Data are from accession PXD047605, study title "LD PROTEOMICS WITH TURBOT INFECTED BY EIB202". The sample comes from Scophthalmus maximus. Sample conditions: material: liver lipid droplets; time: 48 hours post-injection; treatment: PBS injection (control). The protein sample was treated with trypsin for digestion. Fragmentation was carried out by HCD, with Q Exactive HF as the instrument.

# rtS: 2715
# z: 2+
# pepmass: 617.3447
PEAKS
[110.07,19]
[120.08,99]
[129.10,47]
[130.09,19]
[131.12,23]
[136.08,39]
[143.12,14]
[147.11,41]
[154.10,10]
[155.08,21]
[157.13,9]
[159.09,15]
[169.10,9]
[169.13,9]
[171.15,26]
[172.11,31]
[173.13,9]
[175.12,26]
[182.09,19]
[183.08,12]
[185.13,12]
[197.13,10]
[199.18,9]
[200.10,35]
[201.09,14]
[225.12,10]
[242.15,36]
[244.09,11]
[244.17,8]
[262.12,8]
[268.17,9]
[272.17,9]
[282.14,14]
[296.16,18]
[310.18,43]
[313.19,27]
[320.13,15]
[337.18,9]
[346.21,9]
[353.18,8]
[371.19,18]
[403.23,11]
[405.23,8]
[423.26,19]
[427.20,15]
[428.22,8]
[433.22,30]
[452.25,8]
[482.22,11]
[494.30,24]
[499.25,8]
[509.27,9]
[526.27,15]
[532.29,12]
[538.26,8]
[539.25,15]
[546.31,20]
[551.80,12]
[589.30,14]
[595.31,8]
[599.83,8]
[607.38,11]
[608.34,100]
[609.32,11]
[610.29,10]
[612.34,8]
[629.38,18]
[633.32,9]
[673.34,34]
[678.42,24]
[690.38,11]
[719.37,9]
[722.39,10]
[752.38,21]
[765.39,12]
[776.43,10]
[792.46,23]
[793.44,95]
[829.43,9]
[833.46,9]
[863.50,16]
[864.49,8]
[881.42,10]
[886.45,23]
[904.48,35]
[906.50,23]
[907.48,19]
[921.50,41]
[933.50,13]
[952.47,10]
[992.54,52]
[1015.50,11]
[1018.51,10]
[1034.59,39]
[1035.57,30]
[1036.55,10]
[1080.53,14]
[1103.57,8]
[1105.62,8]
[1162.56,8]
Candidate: QALQDALALYK, high
Chemical formula: C56H92N14O17
Bonds covered: 10 of 10
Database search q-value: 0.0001
Observed mass: 1232.675 Da
Annotation: 608.34: prec-H2O^2, 793.44: y7, 129.10: y1-H2O, 310.18: y2, 921.50: y8, 147.11: y1, 1034.59: y9, 136.08: Y immonium, 242.15: int. LQ, 904.48: y8-NH3, 200.10: b2, 172.11: a2, 313.19: b3, 494.30: y4, 678.42: y6, 906.50: b9-H2O, 423.26: y3, 130.09: y1-NH3, 182.09: b2-H2O, 907.48: b9-NH3, 296.16: b3-NH3, 371.19: int. DALA, 539.25: b5-NH3, 183.08: b2-NH3, 185.13: int. AL, 244.09: int. QD, 607.38: y5, 610.29: b6-NH3, 722.39: b7-H2O, 776.43: y7-NH3, 157.13: int. AL-CO, 428.22: int. ALQD, 538.26: b5-H2O, 452.25: y8-H2O^2, 1105.62: y10
Likely co-fragmented peptide: KLTAEFFEGGVFVHDR/3 at m/z 617.99, with 175.12: y1, 427.20: y3, 526.27: y4, 673.34: y5, 690.38: b6, 886.45: y8, 1015.50: y9, 1080.53: b10, 1162.56: y10